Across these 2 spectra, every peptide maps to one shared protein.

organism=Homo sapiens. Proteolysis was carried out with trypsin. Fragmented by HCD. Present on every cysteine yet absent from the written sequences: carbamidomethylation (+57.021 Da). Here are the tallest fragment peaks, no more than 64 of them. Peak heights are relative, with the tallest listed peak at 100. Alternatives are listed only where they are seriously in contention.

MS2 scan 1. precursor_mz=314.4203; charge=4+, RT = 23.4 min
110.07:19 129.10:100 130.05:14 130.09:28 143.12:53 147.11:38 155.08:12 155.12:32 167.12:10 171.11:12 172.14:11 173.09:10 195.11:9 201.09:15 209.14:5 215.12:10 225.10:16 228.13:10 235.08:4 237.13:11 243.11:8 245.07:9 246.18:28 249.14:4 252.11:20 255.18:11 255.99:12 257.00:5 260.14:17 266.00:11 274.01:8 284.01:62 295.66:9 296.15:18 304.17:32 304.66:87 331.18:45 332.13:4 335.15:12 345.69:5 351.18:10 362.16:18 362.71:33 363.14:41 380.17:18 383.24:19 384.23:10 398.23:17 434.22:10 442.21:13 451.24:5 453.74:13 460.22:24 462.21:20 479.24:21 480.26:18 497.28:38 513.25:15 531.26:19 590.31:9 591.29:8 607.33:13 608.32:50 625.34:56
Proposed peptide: KMAEAVQNHVK
P(correct): 0.99
Ions assigned:
110.07 19 Imm-H
129.10 100 y1-18
130.05 14 ?
130.09 28 y1-17
143.12 53 internal-AV-28
147.11 38 y1
155.08 12 ?
155.12 32 ?
167.12 10 ?
171.11 12 internal-AV
172.14 11 ?
173.09 10 internal-AE-28
195.11 9 ?
201.09 15 internal-AE
209.14 5 internal-HV-28
215.12 10 ?
225.10 16 ?
228.13 10 internal-VQ
235.08 4 ?
237.13 11 internal-HV
243.11 8 b2-17
245.07 9 ?
246.18 28 y2
249.14 4 y4^2+
252.11 20 internal-NH
255.18 11 ?
255.99 12 ?
257.00 5 ?
260.14 17 b2
266.00 11 ?
274.01 8 ?
284.01 62 ?
295.66 9 ?
296.15 18 ?
304.17 32 ?
304.66 87 y5-17^2+
331.18 45 b3
332.13 4 internal-MAE
335.15 12 ?
345.69 5 ?
351.18 10 internal-NHV
362.16 18 ?
362.71 33 y6^2+
363.14 41 ?
380.17 18 internal-QNH
383.24 19 y3
384.23 10 ?
398.23 17 y7^2+
434.22 10 ?
442.21 13 b4-18
451.24 5 ?
453.74 13 y8-18^2+
460.22 24 b4
462.21 20 ?
479.24 21 internal-VQNH
480.26 18 y4-17
497.28 38 y4
513.25 15 b5-18
531.26 19 b5
590.31 9 ?
591.29 8 ?
607.33 13 ?
608.32 50 y5-17
625.34 56 y5

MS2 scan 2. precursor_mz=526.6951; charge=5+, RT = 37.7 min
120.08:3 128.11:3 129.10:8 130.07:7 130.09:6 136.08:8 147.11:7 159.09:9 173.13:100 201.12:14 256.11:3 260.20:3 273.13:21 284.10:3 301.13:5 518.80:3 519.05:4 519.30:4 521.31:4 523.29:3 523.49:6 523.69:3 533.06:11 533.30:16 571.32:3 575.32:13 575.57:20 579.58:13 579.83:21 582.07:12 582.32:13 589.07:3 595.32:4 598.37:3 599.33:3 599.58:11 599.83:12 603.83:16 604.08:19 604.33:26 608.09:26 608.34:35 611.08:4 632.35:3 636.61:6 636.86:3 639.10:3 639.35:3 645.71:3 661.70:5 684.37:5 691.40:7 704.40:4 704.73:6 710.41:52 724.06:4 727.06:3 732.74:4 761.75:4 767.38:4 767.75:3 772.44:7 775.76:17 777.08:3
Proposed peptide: SLNWGHRVQLQDRKVKYFNIK
P(correct): 0.99
Ions assigned:
120.08 3 Imm-F
128.11 3 ?
129.10 8 y1-18
130.07 7 ?
130.09 6 y1-17
136.08 8 Imm-Y
147.11 7 y1
159.09 9 Imm-W
173.13 100 a2
201.12 14 b2
256.11 3 ?
260.20 3 y2
273.13 21 ?
284.10 3 ?
301.13 5 ?
518.80 3 ?
519.05 4 ?
519.30 4 ?
521.31 4 y4
523.29 3 prec-17^5+
523.49 6 prec-17^5+ isotope
523.69 3 prec-17^5+ 2nd isotope
533.06 11 ?
533.30 16 ?
571.32 3 ?
575.32 13 ?
575.57 20 ?
579.58 13 ?
579.83 21 ?
582.07 12 ?
582.32 13 ?
589.07 3 ?
595.32 4 ?
598.37 3 y9^2+
599.33 3 ?
599.58 11 ?
599.83 12 ?
603.83 16 ?
604.08 19 ?
604.33 26 ?
608.09 26 ?
608.34 35 ?
611.08 4 ?
632.35 3 ?
636.61 6 ?
636.86 3 ?
639.10 3 ?
639.35 3 ?
645.71 3 y15^3+
661.70 5 ?
684.37 5 y5
691.40 7 y16^3+
704.40 4 ?
704.73 6 ?
710.41 52 y17^3+
724.06 4 ?
727.06 3 ?
732.74 4 ?
761.75 4 ?
767.38 4 ?
767.75 3 ?
772.44 7 y18^3+
775.76 17 ?
777.08 3 ?

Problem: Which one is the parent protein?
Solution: Thioredoxin reductase 2, mitochondrial (TXNRD2, Q9NNW7).

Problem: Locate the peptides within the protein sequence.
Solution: KMAEAVQNHVK (127-137), SLNWGHRVQLQDRKVKYFNIK (138-158).

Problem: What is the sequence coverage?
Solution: They cover 32 of 524 residues (6%).